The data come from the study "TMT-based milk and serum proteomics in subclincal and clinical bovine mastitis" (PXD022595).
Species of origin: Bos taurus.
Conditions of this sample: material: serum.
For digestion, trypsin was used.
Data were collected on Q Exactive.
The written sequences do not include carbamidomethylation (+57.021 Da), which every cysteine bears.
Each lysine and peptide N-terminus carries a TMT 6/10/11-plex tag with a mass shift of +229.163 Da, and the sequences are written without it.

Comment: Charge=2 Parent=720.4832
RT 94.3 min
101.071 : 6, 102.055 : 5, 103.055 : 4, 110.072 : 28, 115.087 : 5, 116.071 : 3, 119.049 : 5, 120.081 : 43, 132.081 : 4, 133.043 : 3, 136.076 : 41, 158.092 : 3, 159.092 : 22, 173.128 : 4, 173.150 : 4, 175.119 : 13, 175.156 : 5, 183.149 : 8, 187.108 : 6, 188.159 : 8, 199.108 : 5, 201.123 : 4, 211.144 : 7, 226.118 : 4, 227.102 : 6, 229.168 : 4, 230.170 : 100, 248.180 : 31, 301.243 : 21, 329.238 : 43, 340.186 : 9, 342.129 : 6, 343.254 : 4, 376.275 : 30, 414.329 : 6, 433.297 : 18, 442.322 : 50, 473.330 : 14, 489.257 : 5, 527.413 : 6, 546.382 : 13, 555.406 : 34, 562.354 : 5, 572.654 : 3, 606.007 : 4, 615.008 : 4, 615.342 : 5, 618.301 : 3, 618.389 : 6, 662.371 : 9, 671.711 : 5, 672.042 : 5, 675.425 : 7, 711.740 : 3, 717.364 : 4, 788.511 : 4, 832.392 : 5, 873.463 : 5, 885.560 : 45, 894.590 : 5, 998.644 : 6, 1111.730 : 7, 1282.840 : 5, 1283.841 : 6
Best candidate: VLLPLEIGK
Certainty: very high
Mods: only the fixed ones | Chemical formula: C63[13C]8H124N12[15N]2O16 | Calculated mass: 1438.9529 Da | Mass error: -0.7 ppm | Bonds covered: 8 of 8 | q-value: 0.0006 | Protein match: Complement C3 (LOC528040, E1B805) | Stretches of unproven order: none
Fragment annotation: y1 = 376.275, y2 = 433.297, y3 = 546.382, y4 = 675.425, y5 = 788.511, y6 = 885.560, y7 = 998.644, y8 = 1111.730, b1 = 329.238, b2 = 442.322, b3 = 555.406, b6 = 894.590, a1 = 301.243, a2 = 414.329, a3 = 527.413, internal PLE = 340.186, immonium E = 102.055, whole tag = 230.170